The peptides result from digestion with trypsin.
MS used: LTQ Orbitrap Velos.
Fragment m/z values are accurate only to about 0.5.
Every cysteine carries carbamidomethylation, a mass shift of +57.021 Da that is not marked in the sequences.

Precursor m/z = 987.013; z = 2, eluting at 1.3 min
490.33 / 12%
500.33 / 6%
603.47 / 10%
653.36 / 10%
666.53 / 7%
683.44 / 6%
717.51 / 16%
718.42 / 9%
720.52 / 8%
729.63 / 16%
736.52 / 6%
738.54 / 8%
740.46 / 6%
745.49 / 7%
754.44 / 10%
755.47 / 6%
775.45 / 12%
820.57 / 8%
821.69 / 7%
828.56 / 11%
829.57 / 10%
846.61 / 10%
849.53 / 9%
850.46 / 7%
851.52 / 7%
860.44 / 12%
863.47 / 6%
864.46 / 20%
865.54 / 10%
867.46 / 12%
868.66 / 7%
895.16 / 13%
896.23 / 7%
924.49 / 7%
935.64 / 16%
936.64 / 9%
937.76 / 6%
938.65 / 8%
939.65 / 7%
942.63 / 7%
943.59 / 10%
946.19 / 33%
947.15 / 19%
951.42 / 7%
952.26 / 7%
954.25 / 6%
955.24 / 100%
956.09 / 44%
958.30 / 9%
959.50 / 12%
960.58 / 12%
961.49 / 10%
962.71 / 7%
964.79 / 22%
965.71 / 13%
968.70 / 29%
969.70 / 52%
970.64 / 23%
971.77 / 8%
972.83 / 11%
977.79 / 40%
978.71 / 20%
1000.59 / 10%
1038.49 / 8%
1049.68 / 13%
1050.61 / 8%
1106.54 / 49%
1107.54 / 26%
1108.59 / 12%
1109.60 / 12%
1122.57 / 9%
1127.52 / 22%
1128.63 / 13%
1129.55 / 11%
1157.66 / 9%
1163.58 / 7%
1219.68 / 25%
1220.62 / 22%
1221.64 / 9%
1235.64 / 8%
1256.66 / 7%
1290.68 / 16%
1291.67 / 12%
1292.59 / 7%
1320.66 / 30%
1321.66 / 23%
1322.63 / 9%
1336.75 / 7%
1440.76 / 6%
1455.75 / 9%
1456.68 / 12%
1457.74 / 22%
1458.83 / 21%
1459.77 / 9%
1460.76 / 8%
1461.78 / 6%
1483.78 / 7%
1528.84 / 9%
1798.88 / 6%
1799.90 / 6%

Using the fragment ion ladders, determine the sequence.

Converting the precursor at m/z 987.013 (2+) to neutral mass gives 1972.011 Da.

From the C-terminus, the y series, with water plus one proton (19.018) as its origin:
y? 490.33: +471.31 = a gap that this step does not resolve
y? 603.47: +113.14 = L/I
y? 717.51: +114.04 = N
y? 864.46: +146.95 = F
y? 935.64: +71.18 = A
y? 1049.68: +114.04 = N
y? 1106.54: +56.86 = G
y? 1219.68: +113.14 = L/I
y? 1320.66: +100.98 = T
y? 1457.74: +137.08 = H
y? 1528.84: +71.10 = A
What remains between the final y ion and the whole peptide (MH+)? 444.18 = a gap that this step does not resolve

Stepping through the b ions from the N-terminus, beginning from a proton (1.007):
b? 653.36: +652.35 = a gap that this step does not resolve
b? 754.44: +101.08 = T
b? 867.46: +113.02 = L/I
b? 924.49: +57.03 = G
b? 1038.49: +114.00 = N
b? 1109.60: +71.11 = A
b? 1256.66: +147.06 = F
b? 1483.78: +227.12 = a gap that could be A + R, or K/Q + V, or L/I + N
b? 1798.88: +315.10 = a gap that could be E + W
MH+ - H2O - last b ion: 156.13 = R

Putting the steps together: <gap 444.18>AHTLGNAFNL<gap 315.10>R. This is not a full sequence. Each L may be isoleucine.

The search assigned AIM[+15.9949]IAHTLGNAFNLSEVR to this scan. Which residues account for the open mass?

AIM[+15.9949]I weighs 444.241, for the gap of 444.18.
SEV weighs 315.143, for the gap of 315.10.
The whole peptide comes to 1972.020 Da, against 1972.011 measured.

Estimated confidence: near certain
Matched peaks:
y4: 490.33
y5: 603.47
y6: 717.51
y7: 864.46
y8: 935.64
y9: 1049.68
y10: 1106.54
y11: 1219.68
y12: 1320.66
y13: 1457.74
y13^2+: 729.63
y14: 1528.84
y16^2+: 895.16
y17^2+: 951.42
b6: 653.36
b7: 754.44
b8: 867.46
b9: 924.49
b10: 1038.49
b11: 1109.60
b12: 1256.66
b14: 1483.78
b17: 1798.88
y13-NH3: 1440.76
y17-H2O^2+: 942.63
b7-H2O: 736.52
b8-H2O: 849.53
a14: 1455.75
prec-H2O^2+: 977.79
y6 isotope: 718.42
b8-H2O isotope: 850.46
y7 isotope: 865.54
y8 isotope: 936.64
y9 isotope: 1050.61
y10 isotope: 1107.54
y11 isotope: 1220.62
y12 isotope: 1321.66
y13 isotope: 1458.83
b17 isotope: 1799.90